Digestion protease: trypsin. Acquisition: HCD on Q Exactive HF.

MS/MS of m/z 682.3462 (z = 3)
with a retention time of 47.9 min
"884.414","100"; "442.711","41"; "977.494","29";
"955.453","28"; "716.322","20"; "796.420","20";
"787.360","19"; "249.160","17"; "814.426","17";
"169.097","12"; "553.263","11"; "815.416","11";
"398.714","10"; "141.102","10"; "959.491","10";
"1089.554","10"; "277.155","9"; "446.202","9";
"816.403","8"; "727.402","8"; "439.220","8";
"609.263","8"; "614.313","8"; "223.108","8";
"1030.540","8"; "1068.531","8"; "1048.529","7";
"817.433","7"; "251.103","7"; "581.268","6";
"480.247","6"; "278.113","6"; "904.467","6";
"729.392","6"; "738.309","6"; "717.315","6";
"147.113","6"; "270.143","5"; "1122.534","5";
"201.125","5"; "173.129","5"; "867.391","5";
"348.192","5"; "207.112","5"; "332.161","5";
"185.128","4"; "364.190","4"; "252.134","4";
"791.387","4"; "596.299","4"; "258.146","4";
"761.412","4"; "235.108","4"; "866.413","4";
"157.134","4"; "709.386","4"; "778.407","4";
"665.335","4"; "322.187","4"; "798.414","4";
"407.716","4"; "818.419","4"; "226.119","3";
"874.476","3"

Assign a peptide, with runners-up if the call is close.
TDKPATISYLAPAYNYEK [0.99]

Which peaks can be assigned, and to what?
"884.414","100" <y7+>; "442.711","41" <y7++>; "977.494","29" <b9+>;
"955.453","28" <y8+>; "716.322","20" <y5+>; "796.420","20" <b8-H2O+>;
"787.360","19" <y6+>; "249.160","17" <int(YL-CO)>; "814.426","17" <b8+>;
"169.097","12" <int(PA)>; "553.263","11" <y4+>; "815.416","11" <?>;
"398.714","10" <b8-H2O++>; "141.102","10" <int(PA-CO)>; "959.491","10" <b9-H2O+>;
"1089.554","10" <?>; "277.155","9" <int(YL)>; "446.202","9" <int(PAYN)>;
"816.403","8" <?>; "727.402","8" <b7+>; "439.220","8" <y3+>;
"609.263","8" <int(PAYNY)>; "614.313","8" <b6+>; "223.108","8" <int(SY-CO)>;
"1030.540","8" <?>; "1068.531","8" <y9+>; "1048.529","7" <?>;
"817.433","7" <?>; "251.103","7" <int(SY)>; "581.268","6" <?>;
"480.247","6" <b9-H2O++>; "278.113","6" <int(YN)>; "904.467","6" <?>;
"729.392","6" <?>; "738.309","6" <int(PAYNYE)>; "717.315","6" <?>;
"147.113","6" <y1+>; "270.143","5" <int(PAT)>; "1122.534","5" <?>;
"201.125","5" <int(IS)>; "173.129","5" <int(IS-CO)>; "867.391","5" <y7-NH3+>;
"348.192","5" <int(YLA)>; "207.112","5" <int(AY-CO)>; "332.161","5" <int(PAY)>;
"185.128","4" <int(LA)>; "364.190","4" <?>; "252.134","4" <int(PAT-H2O)>;
"791.387","4" <?>; "596.299","4" <b6-H2O+>; "258.146","4" <y2-H2O+>;
"761.412","4" <?>; "235.108","4" <int(AY)>; "866.413","4" <y7-H2O+>;
"157.134","4" <int(LA-CO)>; "709.386","4" <b7-H2O+>; "778.407","4" <?>;
"665.335","4" <?>; "322.187","4" <?>; "798.414","4" <?>;
"407.716","4" <b8++>; "818.419","4" <?>; "226.119","3" <?>;
"874.476","3" <?>

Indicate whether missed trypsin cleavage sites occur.
Zero.